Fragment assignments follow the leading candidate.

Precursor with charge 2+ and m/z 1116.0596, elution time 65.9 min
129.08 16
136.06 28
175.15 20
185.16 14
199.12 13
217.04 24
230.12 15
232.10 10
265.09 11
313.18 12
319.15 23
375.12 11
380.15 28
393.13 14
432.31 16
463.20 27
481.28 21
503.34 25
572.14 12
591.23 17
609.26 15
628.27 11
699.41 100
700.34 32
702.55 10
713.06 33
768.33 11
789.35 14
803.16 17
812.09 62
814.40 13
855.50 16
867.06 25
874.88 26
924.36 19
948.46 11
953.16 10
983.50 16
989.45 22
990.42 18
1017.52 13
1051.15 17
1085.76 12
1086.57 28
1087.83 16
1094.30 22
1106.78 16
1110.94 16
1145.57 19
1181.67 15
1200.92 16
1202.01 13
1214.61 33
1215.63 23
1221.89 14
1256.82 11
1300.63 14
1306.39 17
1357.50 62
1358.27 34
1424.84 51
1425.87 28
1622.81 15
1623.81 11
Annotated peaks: 699.41 (y7); 812.09 (y16(2+)); 1424.84 (y14); 713.06 (y14(2+)); 1214.61 (y12); 700.34 (y7+i); 380.15 (b3); 1086.57 (y11); 136.06 (Imm-Y); 1425.87 (y14+i); 463.20 (b4-H2O); 503.34 (y5); 217.04 (b2); 1215.63 (y12+i); 319.15 (y3); 989.45 (a9); 481.28 (b4); 175.15 (y1); 1145.57 (b10); 591.23 (b5-H2O); 983.50 (y10); 432.31 (y4); 855.50 (y9); 1622.81 (y16); 609.26 (b5); 789.35 (b7-H2O); 199.12 (b2-H2O); 1017.52 (b9); 1623.81 (y16+i); 232.10 (y2)
Top candidate: SEYTQPTPIQCQGVPVALSGR - 99%
Precursor error: -0.3 ppm
Explained intensity: 58%
Backbone bonds with an ion: 15 of 20
Protein match: ATP-dependent RNA helicase DDX42 (Ddx42, Q810A7)
Position in protein: 271-291
Precursor neutral mass: 2230.105 Da
Order taken from the database: S1-E2, P6-T7, P8-I9, G13-V14, P15-V16

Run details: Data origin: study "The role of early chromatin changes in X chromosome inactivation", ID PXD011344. The sample was prepared from Mus musculus. The sample: strain: TX1072 female embryonic stem cell line or derived clone; material: embryonic stem cell nuclear extract; extract: anti-FLAG immunoprecipitation, on-bead digest. The proteins underwent trypsin digestion. Fragmentation by HCD; spectra measured on Orbitrap Fusion. Fragment m/z values are accurate only to about 0.5.